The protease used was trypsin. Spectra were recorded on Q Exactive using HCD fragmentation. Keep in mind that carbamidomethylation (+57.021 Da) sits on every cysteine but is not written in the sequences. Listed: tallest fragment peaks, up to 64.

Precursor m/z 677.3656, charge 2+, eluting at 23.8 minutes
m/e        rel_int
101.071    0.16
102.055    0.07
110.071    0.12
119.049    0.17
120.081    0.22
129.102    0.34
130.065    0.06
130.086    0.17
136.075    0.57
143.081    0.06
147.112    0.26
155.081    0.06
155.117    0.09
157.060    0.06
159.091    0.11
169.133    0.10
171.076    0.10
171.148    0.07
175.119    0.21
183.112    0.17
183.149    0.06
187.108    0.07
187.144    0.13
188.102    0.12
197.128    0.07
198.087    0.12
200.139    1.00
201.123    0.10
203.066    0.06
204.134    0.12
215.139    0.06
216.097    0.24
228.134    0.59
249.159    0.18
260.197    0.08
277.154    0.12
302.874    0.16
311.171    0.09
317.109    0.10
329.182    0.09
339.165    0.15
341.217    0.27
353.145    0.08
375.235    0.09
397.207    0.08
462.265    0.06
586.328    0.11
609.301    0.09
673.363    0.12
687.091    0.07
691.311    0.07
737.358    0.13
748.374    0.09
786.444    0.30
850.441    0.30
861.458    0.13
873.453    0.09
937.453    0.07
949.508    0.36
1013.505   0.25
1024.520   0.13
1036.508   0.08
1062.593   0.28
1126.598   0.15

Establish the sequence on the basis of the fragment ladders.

The uncharged mass of the precursor at m/z 677.3656 (2+) is 1352.717 Da.

y ladder, read from the C-terminal end, beginning with water plus a proton (19.018):
y1 175.119: +156.101 = R
y3 375.235: +200.116 = a gap, perhaps L/I + S, or T + V
y4 462.265: +87.030 = S
y5 609.301: +147.036 = M(+15.99)
y6 737.358: +128.057 = Q
y7 850.441: +113.083 = L/I
y8 1013.505: +163.064 = Y
y9 1126.598: +113.093 = L/I
Last y ion to MH+: 227.13 = a gap, perhaps A + R, or L/I + N, or Q + V

The b-ion series, read from the N-terminus, with a start of 1.007 (one proton):
b2 228.134: +227.127 = a gap, perhaps A + R, or L/I + N, or Q + V
b3 341.217: +113.083 = L/I

The steps fix (227.127 Da)LYLQM(ox)S(200.116 Da)R, where a mass stands for residues that they leave open. Leu and Ile weigh the same, so both are written L.

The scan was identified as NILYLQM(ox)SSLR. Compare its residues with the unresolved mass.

227.127 = NI (calculated 227.127)
200.116 = SL (calculated 200.116)
The peptide's calculated mass is 1352.712 Da.

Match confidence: 99%
What each peak is:
200.14,a2
228.13,b2
136.08,imm(Y)
949.51,y8-CH4SO
850.44,y7
786.44,y7-CH4SO
1062.59,y9-CH4SO
341.22,b3
1013.51,y8
175.12,y1
101.07,imm(Q)
1126.60,y9
737.36,y6
673.36,y6-CH4SO
609.30,y5
375.24,y3
462.27,y4